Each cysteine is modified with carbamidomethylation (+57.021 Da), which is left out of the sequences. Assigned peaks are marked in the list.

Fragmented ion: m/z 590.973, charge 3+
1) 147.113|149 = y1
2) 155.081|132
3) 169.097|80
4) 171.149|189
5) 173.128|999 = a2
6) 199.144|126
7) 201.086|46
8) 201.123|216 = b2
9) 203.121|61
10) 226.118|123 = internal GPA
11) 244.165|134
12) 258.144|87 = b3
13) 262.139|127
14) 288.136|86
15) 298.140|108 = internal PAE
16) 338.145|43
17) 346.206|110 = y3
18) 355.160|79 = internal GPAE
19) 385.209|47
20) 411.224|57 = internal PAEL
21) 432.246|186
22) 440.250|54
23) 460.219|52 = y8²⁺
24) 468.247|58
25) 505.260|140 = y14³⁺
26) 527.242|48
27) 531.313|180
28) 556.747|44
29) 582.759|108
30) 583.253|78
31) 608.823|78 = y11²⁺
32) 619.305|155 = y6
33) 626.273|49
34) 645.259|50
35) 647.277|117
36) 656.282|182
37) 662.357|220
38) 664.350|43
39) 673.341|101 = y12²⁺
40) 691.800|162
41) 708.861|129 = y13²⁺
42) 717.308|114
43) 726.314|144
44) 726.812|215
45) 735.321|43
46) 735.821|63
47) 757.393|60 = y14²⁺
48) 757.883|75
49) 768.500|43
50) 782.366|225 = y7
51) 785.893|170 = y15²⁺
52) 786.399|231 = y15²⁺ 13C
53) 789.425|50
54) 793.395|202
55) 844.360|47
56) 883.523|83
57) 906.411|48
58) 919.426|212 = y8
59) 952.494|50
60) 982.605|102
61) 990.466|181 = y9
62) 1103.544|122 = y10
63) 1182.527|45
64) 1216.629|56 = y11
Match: SLGPAELLAHYGTDAQK
Reliability: 99%
Lower-ranked matches: nothing close
Mods: none
Formula: C78H123N21O26
Calculated monoisotopic mass: 1769.8948 Da
Bonds covered: 12 of 16
Termini: one end was not made by the enzyme
Residues whose order the peaks leave open: S1-L2, G12-D14, A15-Q16

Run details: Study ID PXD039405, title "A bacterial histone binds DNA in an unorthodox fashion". Experimental condition: organism: Bdellovibrio bacteriovorus; material: cells; extract: whole cell extract; method: Q Exactive, HCD, 120 min gradient. The peptides result from digestion with trypsin. Fragment ions were generated by HCD.